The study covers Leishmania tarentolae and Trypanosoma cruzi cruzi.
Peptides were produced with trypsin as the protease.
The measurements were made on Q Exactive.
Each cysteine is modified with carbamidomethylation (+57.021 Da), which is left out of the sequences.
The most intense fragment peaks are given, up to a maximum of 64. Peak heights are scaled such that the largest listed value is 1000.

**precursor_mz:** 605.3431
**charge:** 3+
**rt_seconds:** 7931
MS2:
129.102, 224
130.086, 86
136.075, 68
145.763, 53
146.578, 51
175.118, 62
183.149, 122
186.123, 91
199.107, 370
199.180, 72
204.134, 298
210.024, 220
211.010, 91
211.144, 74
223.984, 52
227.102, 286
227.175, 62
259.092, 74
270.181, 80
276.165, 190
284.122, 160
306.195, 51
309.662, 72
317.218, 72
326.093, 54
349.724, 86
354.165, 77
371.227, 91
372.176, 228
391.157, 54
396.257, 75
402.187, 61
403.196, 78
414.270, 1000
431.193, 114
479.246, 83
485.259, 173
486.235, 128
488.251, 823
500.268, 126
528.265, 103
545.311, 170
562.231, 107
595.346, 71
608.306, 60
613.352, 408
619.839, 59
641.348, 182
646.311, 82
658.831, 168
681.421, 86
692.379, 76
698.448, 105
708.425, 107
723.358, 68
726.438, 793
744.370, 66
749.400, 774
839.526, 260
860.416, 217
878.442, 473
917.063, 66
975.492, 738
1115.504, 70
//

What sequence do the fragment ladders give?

Precursor m/z 605.3431, charge 3+, neutral mass 1813.007 Da.

With water plus a proton (19.018) as the starting point, the y ladder from the C-terminus reads:
y2 204.134: +185.116 = a gap consistent with G + K
y3 317.218: +113.084 = L/I
y4 414.270: +97.052 = P
y5 545.311: +131.041 = M
y6 692.379: +147.068 = F
y7 749.400: +57.021 = G
y8 878.442: +129.042 = E
y9 975.492: +97.050 = P
From the last y ion to the whole peptide (MH+): 838.52 = a stretch of undetermined residues

Stepping through the b ions from the N-terminus, beginning from a proton (1.007):
b(n) 371.227: +370.220 = a stretch of undetermined residues
b(n) 500.268: +129.041 = E
b(n) 613.352: +113.084 = L/I
b(n) 726.438: +113.086 = L/I
b(n) 839.526: +113.088 = L/I

Combined: [gap 370.220]ELLLPEGFMPL[gap 185.116]. These steps give only the mass of each gap. I and L are not distinguished.

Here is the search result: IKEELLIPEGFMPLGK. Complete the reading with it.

370.220 Da is IKE, whose residues add up to 370.222.
185.116 Da is GK, whose residues add up to 185.116.
Whole peptide: calculated 1813.006 Da, measured 1813.007.

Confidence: very strong, 99%
Matched peaks:
y1-H2O	129.102
y1-NH3	130.086
internal IP-CO	183.149
y2-H2O	186.123
internal PE-CO	199.107
internal LL-CO	199.180
y2	204.134
internal IP	211.144
internal PE	227.102
internal LL	227.175
internal EE	259.092
internal PEG	284.122
y3	317.218
internal EEL-H2O	354.165
b3	371.227
internal EEL	372.176
y4-H2O	396.257
y4	414.270
internal PEGF	431.193
y9-H2O++	479.246
internal EELL	485.259
y9++	488.251
b4	500.268
y5	545.311
internal PEGFM	562.231
b5-H2O	595.346
b5	613.352
y6	692.379
b6-H2O	708.425
b6	726.438
y7	749.400
b7	839.526
y8	878.442
y9	975.492